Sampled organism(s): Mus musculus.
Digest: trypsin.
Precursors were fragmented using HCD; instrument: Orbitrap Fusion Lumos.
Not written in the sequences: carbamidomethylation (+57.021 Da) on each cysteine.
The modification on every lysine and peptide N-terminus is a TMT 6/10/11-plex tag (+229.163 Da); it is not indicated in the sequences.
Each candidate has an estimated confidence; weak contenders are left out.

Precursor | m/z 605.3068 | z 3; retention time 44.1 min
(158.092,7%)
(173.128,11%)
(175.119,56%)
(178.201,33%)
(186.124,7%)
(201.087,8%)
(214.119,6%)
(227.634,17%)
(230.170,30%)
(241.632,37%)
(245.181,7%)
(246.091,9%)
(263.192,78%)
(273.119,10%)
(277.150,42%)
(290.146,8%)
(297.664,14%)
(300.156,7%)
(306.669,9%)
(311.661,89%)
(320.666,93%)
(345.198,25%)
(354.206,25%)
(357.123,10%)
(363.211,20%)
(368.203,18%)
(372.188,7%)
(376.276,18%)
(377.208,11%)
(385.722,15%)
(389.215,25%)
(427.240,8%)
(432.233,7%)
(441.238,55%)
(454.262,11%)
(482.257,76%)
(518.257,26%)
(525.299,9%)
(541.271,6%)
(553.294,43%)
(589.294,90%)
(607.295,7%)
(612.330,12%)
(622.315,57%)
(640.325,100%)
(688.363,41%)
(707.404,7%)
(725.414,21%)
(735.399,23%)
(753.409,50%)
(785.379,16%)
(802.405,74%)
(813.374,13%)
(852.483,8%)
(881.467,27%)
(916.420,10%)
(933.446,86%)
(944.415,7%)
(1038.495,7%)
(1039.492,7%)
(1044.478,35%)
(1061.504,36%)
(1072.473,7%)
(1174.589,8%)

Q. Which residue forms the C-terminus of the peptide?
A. R (arginine).

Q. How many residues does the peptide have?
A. It contains 14 residues.

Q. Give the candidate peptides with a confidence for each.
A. DHASIQMNVAEVDR
Match probability: 0.99
Runners-up: none found

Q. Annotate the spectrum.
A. 158.092 -> y1-NH3, 175.119 -> y1, 186.124 -> internal-NV-CO, 201.087 -> internal-AE, 214.119 -> internal-NV, 230.170 -> cleaved tag, 241.632 -> b2++, 246.091 -> internal-MN, 273.119 -> y2-NH3, 277.150 -> b3++, 290.146 -> y2, 300.156 -> internal-VAE, 311.661 -> b4-H2O++, 320.666 -> b4++, 345.198 -> b1, 368.203 -> b5-H2O++, 372.188 -> y3-NH3, 377.208 -> b5++, 389.215 -> y3, 432.233 -> b6-H2O++, 441.238 -> b6++, 454.262 -> a2, 482.257 -> b2, 518.257 -> y4, 525.299 -> a3, 553.294 -> b3, 589.294 -> y5, 612.330 -> a4, 622.315 -> b4-H2O, 640.325 -> b4, 688.363 -> y6, 725.414 -> a5, 735.399 -> b5-H2O, 753.409 -> b5, 785.379 -> y7-NH3, 802.405 -> y7, 881.467 -> b6, 916.420 -> y8-NH3, 933.446 -> y8, 1044.478 -> y9-NH3, 1061.504 -> y9, 1174.589 -> y10

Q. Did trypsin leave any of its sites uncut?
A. No missed sites.

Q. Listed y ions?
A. y1, y2, y3, y4, y5, y6, y7, y8, y9 and y10.